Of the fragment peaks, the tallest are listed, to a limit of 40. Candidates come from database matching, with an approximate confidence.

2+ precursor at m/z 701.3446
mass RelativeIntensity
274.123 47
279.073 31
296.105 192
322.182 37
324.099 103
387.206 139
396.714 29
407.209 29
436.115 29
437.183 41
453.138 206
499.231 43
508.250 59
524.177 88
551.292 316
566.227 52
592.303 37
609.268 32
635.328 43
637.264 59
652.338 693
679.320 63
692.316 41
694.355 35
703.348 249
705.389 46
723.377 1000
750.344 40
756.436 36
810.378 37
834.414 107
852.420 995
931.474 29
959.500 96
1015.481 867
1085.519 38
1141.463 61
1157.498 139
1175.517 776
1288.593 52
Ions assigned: 274.123 = internal LC[Carbamidomethyl] | 296.105 = internal C[Carbamidomethyl]Y-CO | 322.182 = y2 | 324.099 = internal C[Carbamidomethyl]Y | 387.206 = b3 | 437.183 = internal LC[Carbamidomethyl]Y | 508.250 = y9++ | 524.177 = internal C[Carbamidomethyl]YEA | 551.292 = y5 | 566.227 = internal LC[Carbamidomethyl]YE | 652.338 = y6 | 679.320 = b5 | 723.377 = y7 | 750.344 = b6 | 834.414 = y8-H2O | 852.420 = y8 | 1015.481 = y9 | 1157.498 = y10-H2O | 1175.517 = y10 | 1288.593 = y11
First choice: LLC[Carbamidomethyl]YEATASAFR (very strong, 99%)
Molecular formula: C62H96N16O19S | Calculated monoisotopic mass: 1400.6758 Da | Intensity explained: 83% | Precursor neutral mass: 1400.675 Da

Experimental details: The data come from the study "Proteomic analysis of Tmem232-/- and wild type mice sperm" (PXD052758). The sample was obtained from Mus musculus. The sample: material: sperm from caudal epididymis; time: 8 weeks old; multiplexed genotypes: Tmem232 knockout and wild type. The sample was digested using trypsin. Mass spectrometer used: timsTOF Pro. Processing: isotope clusters collapsed and converted to charge 1; other peaks left as measured.